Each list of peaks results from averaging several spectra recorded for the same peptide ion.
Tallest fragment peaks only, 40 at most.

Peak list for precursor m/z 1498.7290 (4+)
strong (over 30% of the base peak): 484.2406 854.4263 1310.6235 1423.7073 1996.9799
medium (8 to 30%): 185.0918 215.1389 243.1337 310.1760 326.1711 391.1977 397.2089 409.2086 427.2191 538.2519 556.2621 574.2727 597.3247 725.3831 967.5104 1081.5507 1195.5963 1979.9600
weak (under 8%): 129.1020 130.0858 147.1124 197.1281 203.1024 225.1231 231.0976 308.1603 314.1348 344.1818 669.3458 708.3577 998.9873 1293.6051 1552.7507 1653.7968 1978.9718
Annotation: 147.1124 [y1 +K], 310.1760 [y2 +Y], 397.2089 [y3 +S], 484.2406 [y4 +S], 597.3247 [y5 +I], 725.3831 [y6 +Q], 854.4263 [y7 +E], 967.5104 [y8 +I], 1081.5507 [y9 +N], 1195.5963 [y10 +N], 1310.6235 [y11 +D], 1423.7073 [y12 +I], 1552.7507 [y13 +E], 1653.7968 [y14 +T], 1996.9799 [y17 +ELT], 998.9873 [y17^2], 129.1020 [y1-H2O], 130.0858 [y1-NH3], 708.3577 [y6-NH3], 1293.6051 [y11-NH3], 1978.9718 [y17-H2O], 1979.9600 [y17-NH3], 185.0918 [int. TT-H2O], 197.1281 [int. LT-H2O], 203.1024 [int. TT], 215.1389 [int. LT], 225.1231 [int. EL-H2O], 231.0976 [int. TE], 243.1337 [int. EL], 326.1711 [int. ELT-H2O], 344.1818 [int. ELT]
Proposed sequence: DLTQLLNNM[+15.9949]RSQYEQLAEQNRKDAEAWFNEKSKELTTEIDNNIEQISSYK
Confidence: 90%
Protein: Keratin, type I cytoskeletal 10 (KRT10, P13645); Protein positions: 313-362; Protein's organism: Homo sapiens

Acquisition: The analysed material came from Homo sapiens. Tandem mass spectra were obtained by HCD.